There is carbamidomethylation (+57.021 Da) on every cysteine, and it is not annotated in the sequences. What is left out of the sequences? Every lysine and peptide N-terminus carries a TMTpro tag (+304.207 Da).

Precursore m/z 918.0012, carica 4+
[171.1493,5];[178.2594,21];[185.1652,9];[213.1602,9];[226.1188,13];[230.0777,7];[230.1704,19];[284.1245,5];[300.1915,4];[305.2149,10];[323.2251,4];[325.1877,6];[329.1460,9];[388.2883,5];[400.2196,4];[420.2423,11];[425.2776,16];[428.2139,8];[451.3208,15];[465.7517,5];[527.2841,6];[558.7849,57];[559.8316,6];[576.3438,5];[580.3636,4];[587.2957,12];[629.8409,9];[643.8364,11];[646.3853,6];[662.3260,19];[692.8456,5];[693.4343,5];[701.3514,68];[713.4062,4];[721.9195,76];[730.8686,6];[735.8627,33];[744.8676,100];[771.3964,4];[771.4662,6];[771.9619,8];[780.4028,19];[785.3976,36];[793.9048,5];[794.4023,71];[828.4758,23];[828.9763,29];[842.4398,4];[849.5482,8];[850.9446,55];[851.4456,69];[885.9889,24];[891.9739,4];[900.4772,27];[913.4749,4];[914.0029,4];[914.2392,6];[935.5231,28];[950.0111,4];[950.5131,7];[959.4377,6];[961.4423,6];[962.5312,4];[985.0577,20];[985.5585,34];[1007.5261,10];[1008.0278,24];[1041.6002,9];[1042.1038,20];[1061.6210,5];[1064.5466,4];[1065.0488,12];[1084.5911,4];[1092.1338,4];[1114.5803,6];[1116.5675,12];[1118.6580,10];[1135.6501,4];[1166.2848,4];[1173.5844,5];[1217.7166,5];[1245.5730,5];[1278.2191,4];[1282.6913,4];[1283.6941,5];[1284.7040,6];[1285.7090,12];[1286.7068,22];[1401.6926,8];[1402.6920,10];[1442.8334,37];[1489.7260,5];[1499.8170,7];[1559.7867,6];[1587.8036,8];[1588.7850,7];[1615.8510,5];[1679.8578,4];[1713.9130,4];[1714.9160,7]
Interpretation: DRPQEADGIDSVIVVDNVPQVGPDRLEK
Reliability: 99%
Other contenders: n/a
Mods: only the fixed ones | Calculated mass: 3667.9666 Da | Error: +2.5 ppm | Explained intensity: 77% | Backbone bonds with an ion: 21 of 27 | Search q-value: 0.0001 | Protein match: Eukaryotic translation initiation factor 3 subunit B (Eif3b, Q8JZQ9) | Organism: Mus musculus | Observed mass: 3667.976 Da
Fragment annotation:
int. VI-CO: 185.1652
int. VI: 213.1602
int. PQ: 226.1188
int. DN: 230.0777
int. SVI: 300.1915
tag ion: 305.2149
int. VPQ: 325.1877
int. QEA: 329.1460
b1: 420.2423
y4 2+: 425.2776
int. VVDN: 428.2139
y1: 451.3208
b5 2+: 465.7517
b7 2+: 558.7849
y7 2+: 559.8316
b2: 576.3438
y2: 580.3636
b8 2+: 587.2957
b9 2+: 643.8364
b10 2+: 701.3514
y10-NH3 2+: 713.4062
y10 2+: 721.9195
b11-H2O 2+: 735.8627
b11 2+: 744.8676
b12-H2O 2+: 785.3976
b12 2+: 794.4023
y12 2+: 828.4758
y12 2+ isotope: 828.9763
y4: 849.5482
b13 2+: 850.9446
b13 2+ isotope: 851.4456
y13 2+: 885.9889
b14 2+: 900.4772
b5-NH3: 913.4749
y14 2+: 935.5231
b15 2+: 950.0111
b15 2+ isotope: 950.5131
y15 2+: 985.0577
y15 2+ isotope: 985.5585
b16 2+: 1007.5261
b16 2+ isotope: 1008.0278
y16 2+: 1041.6002
y16 2+ isotope: 1042.1038
y6: 1061.6210
b17 2+: 1064.5466
b7: 1116.5675
y7: 1118.6580
b8: 1173.5844
y8: 1217.7166
b10: 1401.6926
b10 isotope: 1402.6920
y10: 1442.8334
b12: 1587.8036

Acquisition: Origin (species): Mus musculus. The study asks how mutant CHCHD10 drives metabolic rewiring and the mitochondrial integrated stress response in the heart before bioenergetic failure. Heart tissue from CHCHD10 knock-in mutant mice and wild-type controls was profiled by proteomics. Sample details: material: heart. The proteins underwent trypsin digestion. Mass spectrometer: Orbitrap Fusion Lumos. Fragmentation method: HCD.